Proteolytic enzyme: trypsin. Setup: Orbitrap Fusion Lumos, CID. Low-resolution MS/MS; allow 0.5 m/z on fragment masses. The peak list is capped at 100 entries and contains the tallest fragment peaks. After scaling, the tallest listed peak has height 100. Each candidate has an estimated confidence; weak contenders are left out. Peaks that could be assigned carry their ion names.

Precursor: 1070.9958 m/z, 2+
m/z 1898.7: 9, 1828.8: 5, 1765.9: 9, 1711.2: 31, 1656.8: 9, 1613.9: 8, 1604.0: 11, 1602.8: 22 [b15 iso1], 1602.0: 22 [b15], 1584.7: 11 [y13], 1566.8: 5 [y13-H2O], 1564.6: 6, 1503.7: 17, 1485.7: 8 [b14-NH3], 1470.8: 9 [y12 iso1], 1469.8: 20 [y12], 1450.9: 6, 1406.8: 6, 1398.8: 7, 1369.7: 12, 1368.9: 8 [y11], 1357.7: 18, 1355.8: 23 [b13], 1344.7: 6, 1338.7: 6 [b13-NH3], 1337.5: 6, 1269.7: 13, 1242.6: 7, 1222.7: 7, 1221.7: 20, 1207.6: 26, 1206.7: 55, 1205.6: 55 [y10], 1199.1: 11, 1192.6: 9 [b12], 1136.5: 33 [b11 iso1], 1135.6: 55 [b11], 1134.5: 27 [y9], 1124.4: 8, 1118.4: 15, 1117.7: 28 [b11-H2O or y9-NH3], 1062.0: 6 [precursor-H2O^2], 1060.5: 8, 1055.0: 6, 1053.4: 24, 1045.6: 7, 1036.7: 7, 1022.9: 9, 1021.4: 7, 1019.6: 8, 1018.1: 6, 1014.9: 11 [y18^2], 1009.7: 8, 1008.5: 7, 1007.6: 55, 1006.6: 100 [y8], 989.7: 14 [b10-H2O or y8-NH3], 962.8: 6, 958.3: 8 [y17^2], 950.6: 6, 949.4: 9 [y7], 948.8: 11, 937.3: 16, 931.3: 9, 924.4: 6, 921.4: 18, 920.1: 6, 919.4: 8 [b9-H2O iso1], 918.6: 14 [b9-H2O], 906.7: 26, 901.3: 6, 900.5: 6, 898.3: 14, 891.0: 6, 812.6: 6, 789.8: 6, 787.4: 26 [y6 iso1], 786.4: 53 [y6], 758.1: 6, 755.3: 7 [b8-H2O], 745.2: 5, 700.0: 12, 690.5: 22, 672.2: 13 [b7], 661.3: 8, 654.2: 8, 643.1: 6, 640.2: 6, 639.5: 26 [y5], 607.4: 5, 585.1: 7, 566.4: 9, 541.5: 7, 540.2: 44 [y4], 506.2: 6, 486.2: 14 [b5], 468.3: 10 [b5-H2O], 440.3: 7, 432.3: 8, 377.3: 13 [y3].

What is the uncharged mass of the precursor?
Taking the proton mass 1.00728 off the m/z and then multiplying by 2 gives 2139.977 Da.

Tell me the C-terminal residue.
Arginine, i.e. R.

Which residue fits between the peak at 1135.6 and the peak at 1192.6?
The step is 57.0; glycine (G) has residue mass 57.0 and matches it.

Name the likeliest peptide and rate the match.
ILGSDADTYAQGYFVYDSR [0.99]

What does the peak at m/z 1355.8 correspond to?
Ion b13 is the peak at m/z 1355.8: the first 13 residues (ILGSDADTYAQGY), charge 1+.

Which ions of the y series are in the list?
y3, y4, y5, y6, y7, y8, y9, y10, y11, y12, y13, y17 and y18.

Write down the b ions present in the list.
b5, b7, b11, b12, b13 and b15.